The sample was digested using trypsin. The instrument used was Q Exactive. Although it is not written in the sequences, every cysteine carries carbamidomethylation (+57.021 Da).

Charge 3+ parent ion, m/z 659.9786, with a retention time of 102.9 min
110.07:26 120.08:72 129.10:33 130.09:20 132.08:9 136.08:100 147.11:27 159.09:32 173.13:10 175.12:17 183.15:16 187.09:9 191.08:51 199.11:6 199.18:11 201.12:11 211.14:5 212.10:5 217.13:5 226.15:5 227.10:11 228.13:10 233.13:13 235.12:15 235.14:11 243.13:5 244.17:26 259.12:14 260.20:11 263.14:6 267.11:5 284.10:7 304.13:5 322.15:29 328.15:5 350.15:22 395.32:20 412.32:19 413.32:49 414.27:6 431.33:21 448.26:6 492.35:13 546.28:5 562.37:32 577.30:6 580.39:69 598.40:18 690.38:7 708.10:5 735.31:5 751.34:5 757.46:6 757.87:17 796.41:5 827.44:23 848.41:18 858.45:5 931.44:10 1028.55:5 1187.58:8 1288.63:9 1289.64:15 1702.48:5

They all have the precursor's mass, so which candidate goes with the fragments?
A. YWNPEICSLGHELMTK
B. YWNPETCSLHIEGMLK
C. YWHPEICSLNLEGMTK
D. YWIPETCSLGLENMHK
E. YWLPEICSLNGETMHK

Choice B (YWNPETCSLHIEGMLK).

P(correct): 0.99
Peak annotations: 147.11 [y1] | 260.20 [y2] | 448.26 [y4] | 577.30 [y5] | 690.38 [y6] | 827.44 [y7] | 1187.58 [y10] | 1288.63 [y11] | 757.87 [y13++] | 350.15 [b2] | 129.10 [y1-H2O] | 130.09 [y1-NH3] | 322.15 [a2] | 328.15 [int(PET)] | 110.07 [H immonium] | 136.08 [Y immonium] | 159.09 [W immonium]